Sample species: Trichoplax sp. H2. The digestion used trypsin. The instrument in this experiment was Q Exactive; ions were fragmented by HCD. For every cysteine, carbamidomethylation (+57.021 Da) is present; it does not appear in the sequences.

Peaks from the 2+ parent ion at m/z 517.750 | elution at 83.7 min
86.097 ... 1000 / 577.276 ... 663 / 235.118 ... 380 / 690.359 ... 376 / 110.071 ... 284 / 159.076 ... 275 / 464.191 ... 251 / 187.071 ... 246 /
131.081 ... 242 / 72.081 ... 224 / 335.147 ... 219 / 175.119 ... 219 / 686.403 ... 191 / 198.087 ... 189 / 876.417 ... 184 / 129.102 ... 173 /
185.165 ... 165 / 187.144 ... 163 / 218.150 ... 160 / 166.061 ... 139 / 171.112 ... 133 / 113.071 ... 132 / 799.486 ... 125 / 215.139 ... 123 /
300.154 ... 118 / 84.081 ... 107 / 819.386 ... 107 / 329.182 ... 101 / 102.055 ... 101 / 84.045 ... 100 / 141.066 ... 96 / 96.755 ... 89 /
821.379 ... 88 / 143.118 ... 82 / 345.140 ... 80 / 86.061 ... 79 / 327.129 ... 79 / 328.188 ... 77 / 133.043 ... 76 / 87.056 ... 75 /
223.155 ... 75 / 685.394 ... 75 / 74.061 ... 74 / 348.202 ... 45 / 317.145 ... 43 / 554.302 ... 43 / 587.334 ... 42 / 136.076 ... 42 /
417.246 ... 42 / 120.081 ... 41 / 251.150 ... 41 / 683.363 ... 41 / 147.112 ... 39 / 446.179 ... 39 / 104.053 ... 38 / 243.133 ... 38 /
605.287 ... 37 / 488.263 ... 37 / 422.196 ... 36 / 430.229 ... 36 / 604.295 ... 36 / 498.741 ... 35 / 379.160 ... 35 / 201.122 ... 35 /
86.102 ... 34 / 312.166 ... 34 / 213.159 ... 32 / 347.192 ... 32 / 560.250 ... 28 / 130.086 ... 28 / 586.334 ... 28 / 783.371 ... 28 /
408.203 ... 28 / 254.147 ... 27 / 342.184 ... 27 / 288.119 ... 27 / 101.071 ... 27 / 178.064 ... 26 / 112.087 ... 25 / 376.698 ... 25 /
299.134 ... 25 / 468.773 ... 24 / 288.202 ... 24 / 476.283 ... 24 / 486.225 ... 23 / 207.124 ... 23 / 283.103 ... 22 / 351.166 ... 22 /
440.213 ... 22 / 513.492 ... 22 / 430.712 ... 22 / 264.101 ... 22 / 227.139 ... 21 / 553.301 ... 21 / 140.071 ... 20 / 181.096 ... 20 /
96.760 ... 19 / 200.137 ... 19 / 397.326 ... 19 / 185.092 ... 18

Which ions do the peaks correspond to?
{"y1 +R": 175.12, "y2 +C": 335.15, "y3 +E": 464.19, "y4 +L": 577.28, "y5 +I": 690.36, "y7 +GE": 876.42, "b2 +GT": 159.08, "b4 +GE": 345.14, "y3-H2O": 446.18, "y4-NH3": 560.25, "b2-H2O": 141.07, "b3-H2O": 198.09, "b4-H2O": 327.13, "b5-H2O": 440.21, "b6-H2O": 553.30, "a2": 131.08, "a4": 317.15, "int(GE)": 187.07, "int(EI-CO)": 215.14, "int(EI)": 243.13, "int(TGE)": 288.12, "int(GEI)": 300.15, "Imm-T": 74.06, "Imm-E-H2O": 84.05, "Imm-L/I": 86.10, "Imm-E": 102.06, "Imm-R-NH3": 112.09, "Imm-C(cam)": 133.04}

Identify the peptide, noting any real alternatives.
GTGEILECR, secure